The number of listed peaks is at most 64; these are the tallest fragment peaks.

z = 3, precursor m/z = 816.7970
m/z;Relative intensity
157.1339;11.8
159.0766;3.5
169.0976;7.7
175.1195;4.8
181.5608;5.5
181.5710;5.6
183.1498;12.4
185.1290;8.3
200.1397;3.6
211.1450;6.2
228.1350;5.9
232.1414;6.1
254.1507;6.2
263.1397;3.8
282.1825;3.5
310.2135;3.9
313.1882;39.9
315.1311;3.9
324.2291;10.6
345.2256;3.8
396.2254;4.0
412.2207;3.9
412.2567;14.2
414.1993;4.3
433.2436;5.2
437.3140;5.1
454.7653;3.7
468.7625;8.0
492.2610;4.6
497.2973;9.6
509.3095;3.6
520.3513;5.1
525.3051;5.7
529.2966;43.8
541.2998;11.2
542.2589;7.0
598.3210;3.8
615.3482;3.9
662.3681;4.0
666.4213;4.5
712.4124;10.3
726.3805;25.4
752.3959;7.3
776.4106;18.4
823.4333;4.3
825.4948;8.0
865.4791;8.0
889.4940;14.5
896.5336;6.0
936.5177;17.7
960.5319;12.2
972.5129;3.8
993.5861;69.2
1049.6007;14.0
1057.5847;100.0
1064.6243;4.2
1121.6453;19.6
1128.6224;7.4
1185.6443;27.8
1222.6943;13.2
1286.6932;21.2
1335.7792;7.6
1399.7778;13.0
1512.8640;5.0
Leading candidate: AIQVEGQPIILTGAPAINK(+42.01)M(+15.99)LGR (high)
Elemental formula: C108H186N30O32S
Theoretical neutral mass: 2447.3570 Da
Precursor error: +5.0 ppm
Matched intensity: 87%
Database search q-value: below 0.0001
From protein: Acetyl-CoA carboxylase (ACC1, Q00955)
Protein positions: 1746-1768
Observed mass: 2447.369 Da
Stretches of unproven order: A1-I2
Peak labels: a2 (157.1339) | internal-TG (159.0766) | internal-AP (169.0976) | y1 (175.1195) | internal-PI-CO (183.1498) | b2 (185.1290) | internal-QV-CO (200.1397) | internal-PI (211.1450) | internal-QV (228.1350) | y2 (232.1414) | internal-PAI (282.1825) | b3 (313.1882) | internal-EGQ (315.1311) | internal-PII (324.2291) | y3 (345.2256) | internal-GQPI (396.2254) | b4 (412.2567) | internal-QVEG (414.1993) | internal-PIIL (437.3140) | y4 (492.2610) | y9-CH4SO^2+ (497.2973) | y9^2+ (529.2966) | b5 (541.2998) | b6 (598.3210) | y5 (662.3681) | y6-CH4SO (712.4124) | b7 (726.3805) | y6 (776.4106) | b8 (823.4333) | y7-CH4SO (825.4948) | y7 (889.4940) | y8-CH4SO (896.5336) | b9 (936.5177) | y8 (960.5319) | y9-CH4SO (993.5861) | b10 (1049.6007) | y9 (1057.5847) | y10-CH4SO (1064.6243) | y11-CH4SO (1121.6453) | y10 (1128.6224) | y11 (1185.6443) | y12-CH4SO (1222.6943) | y12 (1286.6932) | y13-CH4SO (1335.7792) | y13 (1399.7778) | y14 (1512.8640)

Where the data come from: The sample was prepared from Saccharomyces cerevisiae. Recorded for this sample: material: cells; medium: medium lacking leucine and uracil. Cleaved with trypsin. Acquisition: HCD on Orbitrap Eclipse.